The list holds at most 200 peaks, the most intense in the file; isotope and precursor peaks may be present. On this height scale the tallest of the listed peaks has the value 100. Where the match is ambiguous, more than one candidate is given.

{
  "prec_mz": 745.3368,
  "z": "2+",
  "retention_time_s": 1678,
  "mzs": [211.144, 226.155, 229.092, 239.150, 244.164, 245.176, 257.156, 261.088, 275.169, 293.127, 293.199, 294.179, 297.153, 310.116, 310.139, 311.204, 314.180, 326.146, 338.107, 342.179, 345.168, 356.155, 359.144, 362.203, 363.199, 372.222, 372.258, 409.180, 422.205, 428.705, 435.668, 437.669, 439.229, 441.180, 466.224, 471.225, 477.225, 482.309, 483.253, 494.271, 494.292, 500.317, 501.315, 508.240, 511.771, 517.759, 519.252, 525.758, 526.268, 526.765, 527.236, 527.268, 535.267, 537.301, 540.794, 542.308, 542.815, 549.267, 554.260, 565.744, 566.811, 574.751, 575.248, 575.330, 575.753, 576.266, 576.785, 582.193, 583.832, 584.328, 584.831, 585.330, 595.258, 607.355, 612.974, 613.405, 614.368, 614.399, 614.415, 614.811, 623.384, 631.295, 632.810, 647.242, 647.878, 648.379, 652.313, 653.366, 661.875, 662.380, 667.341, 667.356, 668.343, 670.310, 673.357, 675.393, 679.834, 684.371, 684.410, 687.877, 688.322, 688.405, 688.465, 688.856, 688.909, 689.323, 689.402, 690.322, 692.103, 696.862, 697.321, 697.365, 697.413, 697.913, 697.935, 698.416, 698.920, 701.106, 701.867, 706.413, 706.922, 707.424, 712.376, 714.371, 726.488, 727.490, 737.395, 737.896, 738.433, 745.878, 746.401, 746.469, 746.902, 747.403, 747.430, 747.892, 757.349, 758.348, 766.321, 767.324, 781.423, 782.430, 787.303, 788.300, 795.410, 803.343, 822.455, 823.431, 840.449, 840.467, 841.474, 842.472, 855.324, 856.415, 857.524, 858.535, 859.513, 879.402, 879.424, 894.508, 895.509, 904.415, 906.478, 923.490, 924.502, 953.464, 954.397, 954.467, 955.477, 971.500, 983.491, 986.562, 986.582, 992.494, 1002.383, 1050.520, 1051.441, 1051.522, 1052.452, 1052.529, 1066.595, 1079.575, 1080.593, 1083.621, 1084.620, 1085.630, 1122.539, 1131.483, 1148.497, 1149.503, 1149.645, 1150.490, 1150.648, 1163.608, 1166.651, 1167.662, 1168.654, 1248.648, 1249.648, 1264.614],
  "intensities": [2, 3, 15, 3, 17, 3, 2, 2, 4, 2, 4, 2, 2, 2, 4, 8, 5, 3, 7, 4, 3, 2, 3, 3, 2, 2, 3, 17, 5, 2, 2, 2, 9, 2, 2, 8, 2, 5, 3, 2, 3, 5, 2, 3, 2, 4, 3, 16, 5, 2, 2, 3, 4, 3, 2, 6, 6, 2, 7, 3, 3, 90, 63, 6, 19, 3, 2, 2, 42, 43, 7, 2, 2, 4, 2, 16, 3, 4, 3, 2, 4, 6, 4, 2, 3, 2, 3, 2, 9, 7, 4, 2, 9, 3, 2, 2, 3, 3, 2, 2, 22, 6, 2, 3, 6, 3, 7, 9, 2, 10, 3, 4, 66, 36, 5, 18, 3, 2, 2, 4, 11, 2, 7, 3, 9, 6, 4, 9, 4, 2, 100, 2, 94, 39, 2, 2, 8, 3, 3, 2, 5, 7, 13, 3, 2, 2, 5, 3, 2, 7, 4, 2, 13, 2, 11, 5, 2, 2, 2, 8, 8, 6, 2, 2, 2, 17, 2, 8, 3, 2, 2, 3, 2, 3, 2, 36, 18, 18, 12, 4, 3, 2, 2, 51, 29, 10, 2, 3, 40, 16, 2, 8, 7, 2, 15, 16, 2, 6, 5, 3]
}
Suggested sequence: GGNLPPVS[Phospho]PNDSGAK
Assignment confidence: confident
Mods: phosphorylation on S8 | Formula: C59H97N18O25P | Calculated monoisotopic mass: 1488.6610 Da | Precursor error: -1.3 ppm | Intensity explained: 29% | Backbone bonds with an ion: 9 of 14 | Taxon: Homo sapiens | Precursor neutral mass: 1488.659 Da | Stretches of unproven order: G1-N3, P9-N10, G13-K15
Peak annotations: 574.751 (y11(2+)); 575.248 (y11(2+) M+1); 1148.497 (y11); 1050.520 (y11-H3PO4); 688.322 (y7); 575.753 (y11(2+) M+2); 1051.441 (y10); 1051.522 (y11-H3PO4 M+1); 953.464 (y10-H3PO4); 525.758 (y11-H3PO4(2+)); 1149.503 (y11 M+1); 229.092 (b3); 855.324 (y8); 1052.452 (y10 M+1); 439.229 (b5); 954.467 (y10-H3PO4 M+1); 757.349 (y8-H3PO4); 631.295 (y12(2+)); 422.205 (b5-NH3); 314.180 (a4); 275.169 (y3); 342.179 (b4); 1052.529 (y11-H3PO4 M+2); 758.348 (y8-H3PO4 M+1); 955.477 (y10-H3PO4 M+2); 565.744 (y11-H2O(2+)); 670.310 (y7-H2O); 362.203 (y4); 519.252 (b6-NH3); 1131.483 (y11-NH3); 1163.608 (y12-H3PO4); 954.397 (y9); 477.225 (y5); 428.705 (y9-H3PO4(2+)); 294.179 (internal-PPV); 856.415 (y9-H3PO4)

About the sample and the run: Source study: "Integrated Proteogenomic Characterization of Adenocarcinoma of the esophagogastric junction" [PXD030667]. Biological source: Homo sapiens. Digestion enzyme: trypsin. The peptides were measured on autoflex.